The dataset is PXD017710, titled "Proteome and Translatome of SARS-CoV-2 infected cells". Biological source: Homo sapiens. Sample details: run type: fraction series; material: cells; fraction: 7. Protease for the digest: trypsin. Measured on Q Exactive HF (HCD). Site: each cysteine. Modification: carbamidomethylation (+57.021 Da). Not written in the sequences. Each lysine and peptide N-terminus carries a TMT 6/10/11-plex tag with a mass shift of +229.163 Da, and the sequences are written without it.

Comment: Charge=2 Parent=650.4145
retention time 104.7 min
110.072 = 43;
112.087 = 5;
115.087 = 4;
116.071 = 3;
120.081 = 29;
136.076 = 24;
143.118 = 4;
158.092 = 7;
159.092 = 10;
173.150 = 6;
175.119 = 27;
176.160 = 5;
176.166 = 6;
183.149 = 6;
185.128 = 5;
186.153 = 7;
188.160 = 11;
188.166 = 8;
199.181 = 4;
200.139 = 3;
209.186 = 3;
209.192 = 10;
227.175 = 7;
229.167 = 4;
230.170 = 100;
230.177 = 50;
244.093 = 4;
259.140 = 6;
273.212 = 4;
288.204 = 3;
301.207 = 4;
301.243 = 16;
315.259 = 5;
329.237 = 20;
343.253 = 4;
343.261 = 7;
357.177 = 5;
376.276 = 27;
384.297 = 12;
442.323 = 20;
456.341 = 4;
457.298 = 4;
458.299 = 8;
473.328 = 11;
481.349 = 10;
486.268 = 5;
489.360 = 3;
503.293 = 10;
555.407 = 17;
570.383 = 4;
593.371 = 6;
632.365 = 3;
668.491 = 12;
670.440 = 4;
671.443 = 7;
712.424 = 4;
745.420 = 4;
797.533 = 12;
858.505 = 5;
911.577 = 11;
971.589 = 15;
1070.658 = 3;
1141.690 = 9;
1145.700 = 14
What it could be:
1. VILLENLTR: 0.99
Monoisotopic mass: 1298.8125 Da | Error: +1.5 ppm | Explained intensity: 41% | Backbone bonds with an ion: 7 of 8 | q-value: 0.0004 | Organism: Homo sapiens | Precursor neutral mass: 1298.814 Da | Stretches of unproven order: L7-T8
Peaks accounted for: 175.119 y1, 503.293 y4, 745.420 y6, 858.505 y7, 971.589 y8, 329.237 b1, 442.323 b2, 555.407 b3, 668.491 b4, 797.533 b5, 911.577 b6, 158.092 y1-NH3, 259.140 y2-NH3, 486.268 y4-NH3, 301.243 a1, 357.177 LEN internal, 112.087 Imm-R-NH3, 230.170 tag ion